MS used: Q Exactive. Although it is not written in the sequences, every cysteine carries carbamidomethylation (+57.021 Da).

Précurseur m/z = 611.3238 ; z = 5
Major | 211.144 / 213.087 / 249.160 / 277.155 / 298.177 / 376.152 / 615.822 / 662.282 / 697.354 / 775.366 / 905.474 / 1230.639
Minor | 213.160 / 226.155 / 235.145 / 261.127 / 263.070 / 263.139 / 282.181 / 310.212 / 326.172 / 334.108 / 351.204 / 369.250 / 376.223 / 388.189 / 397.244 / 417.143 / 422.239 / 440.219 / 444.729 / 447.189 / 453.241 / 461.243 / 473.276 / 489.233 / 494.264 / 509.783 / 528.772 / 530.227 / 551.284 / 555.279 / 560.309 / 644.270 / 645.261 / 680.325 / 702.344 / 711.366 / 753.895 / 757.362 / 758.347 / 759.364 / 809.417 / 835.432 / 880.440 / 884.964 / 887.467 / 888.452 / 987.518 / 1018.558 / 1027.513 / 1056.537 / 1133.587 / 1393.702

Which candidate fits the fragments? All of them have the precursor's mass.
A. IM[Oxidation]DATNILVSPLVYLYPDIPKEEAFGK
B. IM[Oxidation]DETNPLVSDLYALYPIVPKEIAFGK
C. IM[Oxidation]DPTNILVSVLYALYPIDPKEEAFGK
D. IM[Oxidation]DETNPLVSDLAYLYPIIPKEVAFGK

A, peptide IM[Oxidation]DATNILVSPLVYLYPDIPKEEAFGK. Compare the matched b and y ions: 23 for A, 4 for B, 14 for C and 4 for D.

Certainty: almost certain, 99%
Explained peaks: int. PL (211.144), int. PD (213.087), int. LV (213.160), int. PK (226.155), int. VY-CO (235.145), int. YL-CO (249.160), b2 (261.127), int. M[Oxidation]D (263.070), int. VY (263.139), int. YL (277.155), int. SPL (298.177), int. PLV (310.212), int. PDI (326.172), int. M[Oxidation]DA (334.108), y3 (351.204), b3 (376.152), int. LVY (376.223), int. LVSP (397.244), y4 (422.239), int. YLY (440.219), y8-NH3^2 (444.729), b4 (447.189), y8^2 (453.241), int. PLVY (473.276), int. LYPD (489.233), y9^2 (509.783), b5-H2O (530.227), y5 (551.284), int. PKEEA (555.279), y11^2 (615.822), b6-H2O (644.270), b6-NH3 (645.261), b6 (662.282), y6 (680.325), y12^2 (697.354), int. PKEEAF (702.344), b7-CH4SO (711.366), y13^2 (753.895), b7-H2O (757.362), b7-NH3 (758.347), b7 (775.366), y14^2 (835.432), y15^2 (884.964), y8-H2O (887.467), b8 (888.452), y8 (905.474), b9 (987.518), y9 (1018.558), b10-H2O (1056.537), y10 (1133.587), y11 (1230.639), y12 (1393.702)